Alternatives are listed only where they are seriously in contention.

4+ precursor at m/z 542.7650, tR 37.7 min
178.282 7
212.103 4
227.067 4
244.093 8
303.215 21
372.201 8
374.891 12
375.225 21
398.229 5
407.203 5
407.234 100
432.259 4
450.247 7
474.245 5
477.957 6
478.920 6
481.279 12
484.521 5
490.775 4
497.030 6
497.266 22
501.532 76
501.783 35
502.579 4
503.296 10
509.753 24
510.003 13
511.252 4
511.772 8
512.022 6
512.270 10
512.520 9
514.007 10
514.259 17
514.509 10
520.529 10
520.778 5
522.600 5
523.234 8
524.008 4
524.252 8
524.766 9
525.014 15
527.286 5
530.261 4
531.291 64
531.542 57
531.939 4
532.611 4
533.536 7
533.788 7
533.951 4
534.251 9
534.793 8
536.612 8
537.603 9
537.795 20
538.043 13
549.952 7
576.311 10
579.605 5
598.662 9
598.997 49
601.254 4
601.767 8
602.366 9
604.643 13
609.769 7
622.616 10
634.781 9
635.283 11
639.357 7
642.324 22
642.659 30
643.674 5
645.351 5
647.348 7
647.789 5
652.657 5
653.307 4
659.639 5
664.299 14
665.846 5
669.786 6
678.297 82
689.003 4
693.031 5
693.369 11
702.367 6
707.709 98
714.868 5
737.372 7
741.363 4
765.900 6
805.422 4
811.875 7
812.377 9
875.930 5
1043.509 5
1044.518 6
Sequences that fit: none found
Observed mass: 2167.031 Da

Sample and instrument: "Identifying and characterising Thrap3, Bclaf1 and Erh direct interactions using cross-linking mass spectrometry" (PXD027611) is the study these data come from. The sample was prepared from Mus musculus. Experimental condition: strain: mouse embryonic stem cells; material: nuclear extract; treatment: DSSO cross-linking; extract: anti-ARID1A immunoprecipitation, high-pH reversed-phase fractionated. Digest: trypsin. Instrument: Orbitrap Fusion Lumos; fragmentation: CID.